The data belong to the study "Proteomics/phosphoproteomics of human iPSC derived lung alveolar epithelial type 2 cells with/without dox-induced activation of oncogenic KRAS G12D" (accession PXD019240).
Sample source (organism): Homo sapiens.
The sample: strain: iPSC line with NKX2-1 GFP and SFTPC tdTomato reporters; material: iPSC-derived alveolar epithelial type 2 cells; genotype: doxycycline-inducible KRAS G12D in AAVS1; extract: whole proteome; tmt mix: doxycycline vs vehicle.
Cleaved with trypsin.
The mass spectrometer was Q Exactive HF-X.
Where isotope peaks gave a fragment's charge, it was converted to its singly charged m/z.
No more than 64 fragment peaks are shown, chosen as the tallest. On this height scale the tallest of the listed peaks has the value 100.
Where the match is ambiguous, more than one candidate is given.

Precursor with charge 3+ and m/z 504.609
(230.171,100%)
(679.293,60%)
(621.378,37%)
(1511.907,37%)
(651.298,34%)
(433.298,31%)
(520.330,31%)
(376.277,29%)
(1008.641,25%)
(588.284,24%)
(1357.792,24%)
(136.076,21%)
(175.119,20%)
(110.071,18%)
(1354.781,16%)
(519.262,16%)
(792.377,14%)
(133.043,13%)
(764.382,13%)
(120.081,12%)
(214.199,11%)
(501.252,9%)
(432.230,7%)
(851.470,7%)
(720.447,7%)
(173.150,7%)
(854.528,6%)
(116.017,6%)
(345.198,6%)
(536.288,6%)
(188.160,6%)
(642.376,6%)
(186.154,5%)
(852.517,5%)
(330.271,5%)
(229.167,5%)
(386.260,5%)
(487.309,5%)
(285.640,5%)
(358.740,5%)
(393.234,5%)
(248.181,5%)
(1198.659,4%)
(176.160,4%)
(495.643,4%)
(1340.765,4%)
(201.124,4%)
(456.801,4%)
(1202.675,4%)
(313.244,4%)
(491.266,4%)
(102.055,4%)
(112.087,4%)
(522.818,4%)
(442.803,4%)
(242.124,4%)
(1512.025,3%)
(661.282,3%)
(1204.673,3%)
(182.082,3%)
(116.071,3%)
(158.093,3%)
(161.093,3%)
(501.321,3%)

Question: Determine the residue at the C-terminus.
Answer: K, lysine.

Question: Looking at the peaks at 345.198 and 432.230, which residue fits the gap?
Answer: The step is 87.032; serine (S) has residue mass 87.032 and matches it.

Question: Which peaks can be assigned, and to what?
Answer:
imm(C(cam)): 133.04
cleaved tag: 230.17
b1: 345.20
y1: 376.28
b2: 432.23
y2: 433.30
a3: 491.27
b3-H2O: 501.25
b3: 519.26
y3: 520.33
y4: 621.38
a4: 651.30
b4-H2O: 661.28
b4: 679.29
y5: 720.45
a5: 764.38
b5: 792.38

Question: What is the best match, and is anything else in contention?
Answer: (tmt)-DSSC(cam)IVTSGK(tmt)
Assignment confidence: 99%
Competing matches: none